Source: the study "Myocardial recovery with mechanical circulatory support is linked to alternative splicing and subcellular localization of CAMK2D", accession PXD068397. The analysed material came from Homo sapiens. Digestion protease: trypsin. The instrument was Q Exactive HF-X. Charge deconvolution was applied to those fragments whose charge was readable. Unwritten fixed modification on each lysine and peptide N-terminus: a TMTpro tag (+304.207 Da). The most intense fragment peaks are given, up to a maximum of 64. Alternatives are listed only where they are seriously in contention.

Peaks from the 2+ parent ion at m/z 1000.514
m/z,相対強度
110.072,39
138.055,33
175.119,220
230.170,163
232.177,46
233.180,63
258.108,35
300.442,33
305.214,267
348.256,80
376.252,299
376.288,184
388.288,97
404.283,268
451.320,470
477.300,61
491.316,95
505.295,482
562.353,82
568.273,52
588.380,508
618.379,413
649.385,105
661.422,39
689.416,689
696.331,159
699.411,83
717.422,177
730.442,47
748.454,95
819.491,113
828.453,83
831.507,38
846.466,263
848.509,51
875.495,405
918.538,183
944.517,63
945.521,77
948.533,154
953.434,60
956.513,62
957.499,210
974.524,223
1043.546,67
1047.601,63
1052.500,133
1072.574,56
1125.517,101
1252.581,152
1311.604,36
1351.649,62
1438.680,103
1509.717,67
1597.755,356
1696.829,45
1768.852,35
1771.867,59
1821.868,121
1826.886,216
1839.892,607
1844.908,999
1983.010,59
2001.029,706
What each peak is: {"175.119": "y1", "305.214": "cleaved tag", "376.288": "a1", "404.283": "b1", "491.316": "b2", "562.353": "b3", "568.273": "y4", "649.385": "b4", "696.331": "y5", "730.442": "b5-18", "748.454": "b5", "819.491": "b6", "948.533": "b7", "953.434": "y7", "1047.601": "b8", "1052.500": "y8", "1252.581": "y10", "1351.649": "y11", "1438.680": "y12", "1509.717": "y13"}
First choice: VSASVAEVQEQYTER - 99%
Modified residues: only the fixed ones
Calculated monoisotopic mass: 1999.0183 Da
Bond coverage: 11 of 14
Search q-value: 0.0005
Organism: Homo sapiens
Precursor neutral mass: 1999.013 Da